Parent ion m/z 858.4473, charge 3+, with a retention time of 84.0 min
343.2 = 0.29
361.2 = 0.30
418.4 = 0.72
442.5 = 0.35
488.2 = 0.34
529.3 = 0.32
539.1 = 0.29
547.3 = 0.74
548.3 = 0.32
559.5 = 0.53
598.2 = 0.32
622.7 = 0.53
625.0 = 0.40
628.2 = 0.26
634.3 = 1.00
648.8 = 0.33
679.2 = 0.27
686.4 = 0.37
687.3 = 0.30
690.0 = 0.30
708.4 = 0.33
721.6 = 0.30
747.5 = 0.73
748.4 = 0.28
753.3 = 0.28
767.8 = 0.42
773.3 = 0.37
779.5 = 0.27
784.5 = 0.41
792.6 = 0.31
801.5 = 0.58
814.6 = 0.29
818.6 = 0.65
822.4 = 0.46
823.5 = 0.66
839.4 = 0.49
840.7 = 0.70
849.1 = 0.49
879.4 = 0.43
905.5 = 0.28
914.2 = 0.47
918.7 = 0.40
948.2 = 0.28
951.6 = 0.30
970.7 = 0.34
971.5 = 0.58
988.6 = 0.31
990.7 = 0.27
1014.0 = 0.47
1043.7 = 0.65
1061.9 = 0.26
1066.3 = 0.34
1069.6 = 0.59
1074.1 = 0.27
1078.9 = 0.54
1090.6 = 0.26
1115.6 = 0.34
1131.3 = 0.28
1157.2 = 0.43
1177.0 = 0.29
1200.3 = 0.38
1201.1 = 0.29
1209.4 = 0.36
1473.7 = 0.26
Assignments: y3 at 361.2, y4 at 418.4, y5 at 547.3, y6 at 634.3, y7 at 747.5, y8 at 818.6, y10 at 988.6, b13^2+ at 686.4, b18^2+ at 914.2, b19^2+ at 970.7, b20^2+ at 1014.0, b21^2+ at 1078.9, b24^2+ at 1200.3, y15-H2O^2+ at 779.5, y5 isotope at 548.3, y7 isotope at 748.4
Putative IDs:
1. TKEPGSN(deam)GEPLFLDVVAALSEGVSR, probability 65%
2. something else, probability 35%

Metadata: Source organism: Cutibacterium granulosum DSM 20700. Digestion: trypsin. Instrument = Orbitrap Fusion Lumos; fragmentation = CID. MS2 resolution: low (0.5 m/z tolerance).